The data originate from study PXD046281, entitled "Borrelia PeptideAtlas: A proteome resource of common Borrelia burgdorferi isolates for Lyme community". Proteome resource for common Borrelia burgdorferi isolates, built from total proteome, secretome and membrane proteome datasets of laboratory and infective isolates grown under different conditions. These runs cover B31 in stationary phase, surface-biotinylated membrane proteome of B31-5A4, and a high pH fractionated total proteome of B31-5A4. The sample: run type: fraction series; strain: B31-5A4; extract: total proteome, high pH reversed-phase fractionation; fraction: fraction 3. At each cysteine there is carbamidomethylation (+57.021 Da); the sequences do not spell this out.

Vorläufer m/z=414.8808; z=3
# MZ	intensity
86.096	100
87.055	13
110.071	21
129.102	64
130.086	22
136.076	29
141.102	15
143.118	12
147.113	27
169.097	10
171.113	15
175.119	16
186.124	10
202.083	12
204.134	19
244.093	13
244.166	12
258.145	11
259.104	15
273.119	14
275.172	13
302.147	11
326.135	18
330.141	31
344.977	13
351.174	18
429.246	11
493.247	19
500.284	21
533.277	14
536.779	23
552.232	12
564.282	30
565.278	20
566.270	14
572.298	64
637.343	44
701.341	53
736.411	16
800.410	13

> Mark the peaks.
147.113: y1
204.134: y2
275.172: y3
493.247: y5
564.282: y6
701.341: y7
351.174: y7++
800.410: y8
565.278: y12++
171.113: b2
258.145: b3
129.102: y1-H2O
130.086: y1-NH3
186.124: y2-H2O
429.246: y5-CH4SO
500.284: y6-CH4SO
637.343: y7-CH4SO
736.411: y8-CH4SO
533.277: y12-CH4SO++
143.118: a2
202.083: int SN
259.104: int GSN
273.119: int SNA
330.141: int GSNA
86.096: immonium L/I
87.055: immonium N
110.071: immonium H

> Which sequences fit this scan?
- LGSNAVHAAM(ox)AGK	99%

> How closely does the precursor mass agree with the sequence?
The mass error is +1.5 ppm, as the calculated m/z is 414.8802.